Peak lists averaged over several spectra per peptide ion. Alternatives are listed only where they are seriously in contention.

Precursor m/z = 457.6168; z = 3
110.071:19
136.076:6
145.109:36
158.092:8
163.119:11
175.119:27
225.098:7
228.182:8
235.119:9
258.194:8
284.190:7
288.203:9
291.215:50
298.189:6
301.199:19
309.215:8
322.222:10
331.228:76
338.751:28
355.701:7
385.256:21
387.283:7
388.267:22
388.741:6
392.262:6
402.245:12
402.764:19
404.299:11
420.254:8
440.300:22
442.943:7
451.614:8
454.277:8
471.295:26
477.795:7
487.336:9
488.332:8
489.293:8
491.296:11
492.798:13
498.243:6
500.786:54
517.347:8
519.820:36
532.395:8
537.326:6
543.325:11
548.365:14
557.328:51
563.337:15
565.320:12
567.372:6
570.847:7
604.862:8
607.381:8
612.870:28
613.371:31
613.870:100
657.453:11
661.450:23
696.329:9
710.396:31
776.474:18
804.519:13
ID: [+144.1021]-LLSHDLTK[+144.1021]R (very high, 99%)
Formula: C55[13C]6H107N17[15N]2O16
Calculated mass: 1369.8285 Da
Bond coverage: 6 of 8
Residues the ladder does not order: S3-H4, T7-K8
Fragment ions: {"y1": 175.119, "y3": 548.365, "y4": 661.450, "y4++": 331.228, "y5": 776.474, "y5++": 388.741, "y7++": 500.786, "y8++": 557.328, "b1": 258.194, "b4++": 298.189, "b5": 710.396, "b5++": 355.701, "y1-NH3": 158.092, "y4-H2O++": 322.222, "b3-H2O": 440.300, "prec-H2O+++": 451.614, "LTK[+144.1021] internal": 487.336, "immonium H": 110.071, "cleaved tag": 145.109}

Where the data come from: Taxon: Plasmodium falciparum. Note that fragmentation was by HCD.